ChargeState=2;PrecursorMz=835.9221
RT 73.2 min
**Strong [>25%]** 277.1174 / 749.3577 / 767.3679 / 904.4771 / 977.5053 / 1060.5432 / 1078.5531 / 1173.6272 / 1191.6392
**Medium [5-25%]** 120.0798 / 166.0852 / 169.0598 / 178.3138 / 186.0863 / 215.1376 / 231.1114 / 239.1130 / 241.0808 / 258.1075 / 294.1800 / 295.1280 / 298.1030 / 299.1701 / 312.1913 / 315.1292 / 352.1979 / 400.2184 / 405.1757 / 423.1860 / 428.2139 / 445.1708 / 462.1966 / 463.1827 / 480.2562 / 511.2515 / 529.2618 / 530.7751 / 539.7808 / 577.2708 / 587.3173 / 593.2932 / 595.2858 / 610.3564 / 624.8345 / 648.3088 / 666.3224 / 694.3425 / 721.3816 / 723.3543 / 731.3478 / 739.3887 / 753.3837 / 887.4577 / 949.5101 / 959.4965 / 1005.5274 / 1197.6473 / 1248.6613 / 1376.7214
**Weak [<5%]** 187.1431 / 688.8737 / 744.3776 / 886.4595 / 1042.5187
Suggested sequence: THLQDATPLTLGQEF (very high)
Modified residues: none
Elemental formula: C74H115N19O25
Monoisotopic mass: 1669.8312 Da
Precursor mass error: -0.9 ppm
Share of listed intensity explained: 88%
Cleavages seen: 12 of 14
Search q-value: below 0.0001
Termini: one end was not made by the enzyme
Fragment assignments: 767.3679 b7, 749.3577 b7-H2O, 277.1174 y2-H2O, 904.4771 y8, 1191.6392 b11, 977.5053 b9, 1060.5432 b10-H2O, 1078.5531 b10, 1173.6272 b11-H2O, 666.3224 b6, 315.1292 QDA internal, 1248.6613 b12, 1376.7214 b13, 186.0863 GQ internal, 753.3837 b14 2+, 239.1130 b2, 530.7751 b10-H2O 2+, 694.3425 y6, 295.1280 y2, 587.3173 b11-H2O 2+, 352.1979 b3, 428.2139 LQDA internal, 593.2932 y5, 539.7808 b10 2+, 294.1800 TPL-H2O internal, 166.0852 y1, 480.2562 b4, 595.2858 b5, 610.3564 PLTLGQ internal, 405.1757 y3-H2O, 258.1075 QE internal, 299.1701 LGQ internal, 463.1827 y4-NH3, 400.2184 TLGQ internal, 120.0798 F immonium, 312.1913 TPL internal, 215.1376 LT internal, 624.8345 b12 2+, 959.4965 b9-H2O, 648.3088 b6-H2O, 1005.5274 y9, 949.5101 a9, 577.2708 b5-H2O, 462.1966 y4-H2O, 423.1860 y3, 887.4577 y8-NH3, 744.3776 b14-H2O 2+, 886.4595 y8-H2O, 187.1431 LT-CO internal

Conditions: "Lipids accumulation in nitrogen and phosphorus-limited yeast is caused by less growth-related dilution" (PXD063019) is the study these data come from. The study's record names Yarrowia lipolytica and Rhodotorula toruloides. Sample details: strain: IFO0880; material: cells; method: label-free data-dependent acquisition, Orbitrap Fusion Lumos. Enzymatic digestion was performed using trypsin. Spectra were acquired by HCD fragmentation.